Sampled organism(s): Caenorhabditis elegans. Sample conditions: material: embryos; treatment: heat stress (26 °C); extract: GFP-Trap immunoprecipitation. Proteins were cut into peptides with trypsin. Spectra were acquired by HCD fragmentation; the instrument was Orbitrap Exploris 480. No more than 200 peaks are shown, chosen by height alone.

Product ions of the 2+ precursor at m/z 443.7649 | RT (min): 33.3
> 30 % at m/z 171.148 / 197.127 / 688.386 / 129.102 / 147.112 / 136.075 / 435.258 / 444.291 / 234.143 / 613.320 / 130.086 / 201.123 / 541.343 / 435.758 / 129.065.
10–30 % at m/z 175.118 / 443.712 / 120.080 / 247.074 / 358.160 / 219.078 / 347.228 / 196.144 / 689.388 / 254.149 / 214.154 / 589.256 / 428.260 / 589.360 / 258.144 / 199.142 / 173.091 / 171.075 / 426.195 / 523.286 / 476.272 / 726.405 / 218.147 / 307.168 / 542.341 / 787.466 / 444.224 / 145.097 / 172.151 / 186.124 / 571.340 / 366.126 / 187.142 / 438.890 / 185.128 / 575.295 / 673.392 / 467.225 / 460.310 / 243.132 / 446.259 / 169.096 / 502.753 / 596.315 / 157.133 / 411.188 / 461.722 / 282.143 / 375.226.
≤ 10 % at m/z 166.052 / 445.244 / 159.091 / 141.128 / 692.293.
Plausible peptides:
1. VVLEDLAK (0.99)
PTMs: none | Calculated monoisotopic mass: 885.5171 Da | Matched intensity: 36% | Backbone bonds with an ion: 6 of 7 | Protein's organism: Caenorhabditis elegans | Neutral mass: 885.515 Da
What each peak is: 129.102 = y1-H2O | 130.086 = y1-NH3 | 147.112 = y1 | 171.148 = a2 | 172.151 = a2 isotope | 199.142 = b2 | 201.123 = y2-NH3 | 218.147 = y2 | 358.160 = int(LED) | 435.258 = prec-NH3++ | 435.758 = prec-NH3++ isotope | 446.259 = y4 | 575.295 = y5 | 688.386 = y6 | 689.388 = y6 isotope | 787.466 = y7